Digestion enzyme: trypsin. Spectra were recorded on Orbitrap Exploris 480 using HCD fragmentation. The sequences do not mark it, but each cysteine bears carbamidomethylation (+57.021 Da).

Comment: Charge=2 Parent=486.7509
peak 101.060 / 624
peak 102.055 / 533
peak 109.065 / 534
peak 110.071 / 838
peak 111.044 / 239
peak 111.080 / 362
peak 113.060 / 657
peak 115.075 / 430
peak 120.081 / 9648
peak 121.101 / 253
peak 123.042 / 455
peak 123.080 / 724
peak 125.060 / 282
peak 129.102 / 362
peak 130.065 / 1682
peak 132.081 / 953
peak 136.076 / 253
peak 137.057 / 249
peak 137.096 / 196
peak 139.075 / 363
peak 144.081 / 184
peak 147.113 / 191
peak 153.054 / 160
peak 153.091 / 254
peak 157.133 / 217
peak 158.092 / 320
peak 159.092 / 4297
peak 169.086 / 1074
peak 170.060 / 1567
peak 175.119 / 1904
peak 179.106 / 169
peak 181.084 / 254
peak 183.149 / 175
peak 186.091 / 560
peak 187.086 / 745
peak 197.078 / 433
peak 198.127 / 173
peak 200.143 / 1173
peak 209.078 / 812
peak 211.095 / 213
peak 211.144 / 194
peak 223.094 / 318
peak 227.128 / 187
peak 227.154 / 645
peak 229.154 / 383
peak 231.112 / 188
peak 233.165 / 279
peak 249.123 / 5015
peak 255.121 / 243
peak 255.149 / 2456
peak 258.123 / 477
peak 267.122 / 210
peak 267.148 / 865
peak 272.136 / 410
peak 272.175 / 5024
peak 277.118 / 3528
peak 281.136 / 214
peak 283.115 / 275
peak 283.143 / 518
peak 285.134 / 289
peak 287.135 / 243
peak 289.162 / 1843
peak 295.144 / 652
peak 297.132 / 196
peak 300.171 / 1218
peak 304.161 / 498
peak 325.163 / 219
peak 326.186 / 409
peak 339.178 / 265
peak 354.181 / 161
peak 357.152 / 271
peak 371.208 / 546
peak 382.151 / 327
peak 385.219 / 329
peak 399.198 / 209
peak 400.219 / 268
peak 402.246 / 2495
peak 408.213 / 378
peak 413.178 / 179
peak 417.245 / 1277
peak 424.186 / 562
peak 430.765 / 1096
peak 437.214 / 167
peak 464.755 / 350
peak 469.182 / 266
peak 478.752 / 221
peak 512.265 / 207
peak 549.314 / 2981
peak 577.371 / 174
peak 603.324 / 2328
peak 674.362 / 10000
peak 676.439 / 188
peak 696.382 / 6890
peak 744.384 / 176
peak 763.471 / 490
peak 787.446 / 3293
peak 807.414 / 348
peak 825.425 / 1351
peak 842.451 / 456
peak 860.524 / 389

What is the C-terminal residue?
Residue: arginine (R).

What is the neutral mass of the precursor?
Take the m/z, subtract 1.00728, multiply what remains by 2, and you get 971.487 Da.

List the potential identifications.
FEFFIGGR, almost certain

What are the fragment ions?
y(1) at 175.119, y(3) at 289.162, y(4) at 402.246, y(5) at 549.314, y(6) at 696.382, y(7) at 825.425, b(2) at 277.118, b(3) at 424.186, y(1)-NH3 at 158.092, y(3)-NH3 at 272.136, y(4)-NH3 at 385.219, y(7)-H2O at 807.414, a(2) at 249.123, immonium E at 102.055, immonium F at 120.081

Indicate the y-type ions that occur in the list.
y1, y3, y4, y5, y6 and y7.